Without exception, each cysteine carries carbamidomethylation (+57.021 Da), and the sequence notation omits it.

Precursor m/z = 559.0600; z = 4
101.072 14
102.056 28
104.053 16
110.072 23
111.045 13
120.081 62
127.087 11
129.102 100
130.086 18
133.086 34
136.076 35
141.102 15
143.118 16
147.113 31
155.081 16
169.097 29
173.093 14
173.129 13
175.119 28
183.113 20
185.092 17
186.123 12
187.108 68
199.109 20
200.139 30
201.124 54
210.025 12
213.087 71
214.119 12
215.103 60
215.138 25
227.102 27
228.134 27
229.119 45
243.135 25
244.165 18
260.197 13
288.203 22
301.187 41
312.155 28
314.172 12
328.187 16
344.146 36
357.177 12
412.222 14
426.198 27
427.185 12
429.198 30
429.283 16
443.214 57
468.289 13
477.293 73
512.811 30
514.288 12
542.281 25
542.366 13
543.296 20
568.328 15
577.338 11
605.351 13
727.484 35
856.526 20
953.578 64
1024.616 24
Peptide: VDIDVPDVNLEAPEGKLKGPK
Assignment confidence: secure
Modified residues: none; Calculated monoisotopic mass: 2232.2002 Da; Mass error: +4.8 ppm; Intensity explained: 53%; Bond coverage: 14 of 20; Source protein: Neuroblast differentiation-associated protein AHNAK (AHNAK, Q09666); Organism: Homo sapiens; Residues the ladder does not order: V1-D2, P6-L10, G15-K16
Fragment annotation: y(1) at 147.113, y(2) at 244.165, y(3) at 301.187, y(4) at 429.283, y(5) at 542.366, y(7) at 727.484, y(8) at 856.526, y(9) at 953.578, y(9) 2+ at 477.293, y(10) at 1024.616, y(10) 2+ at 512.811, y(11) 2+ at 577.338, b(2) at 215.103, b(3) at 328.187, b(4) at 443.214, b(5) at 542.281, y(1)-H2O at 129.102, y(1)-NH3 at 130.086, y(9)-H2O 2+ at 468.289, y(11)-H2O 2+ at 568.328, a(2) at 187.108, a(5) at 514.288, int(DVP) at 312.155, int(LEA) at 314.172, int(DID) at 344.146, int(NLE) at 357.177, int(PEGK) at 412.222, int(PDVN) at 426.198, int(DVPD) at 427.185, immonium E at 102.056

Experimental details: Organism(s): Homo sapiens. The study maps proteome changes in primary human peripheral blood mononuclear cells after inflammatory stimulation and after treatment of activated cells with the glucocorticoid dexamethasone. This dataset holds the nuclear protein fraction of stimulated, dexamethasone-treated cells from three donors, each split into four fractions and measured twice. Sample details: material: peripheral blood mononuclear cells; treatment: inflammatory stimulation plus dexamethasone; extract: nuclear proteins; method: Q Exactive LC-MS/MS. Protein digestion was performed with trypsin. Which fragmentation method? HCD.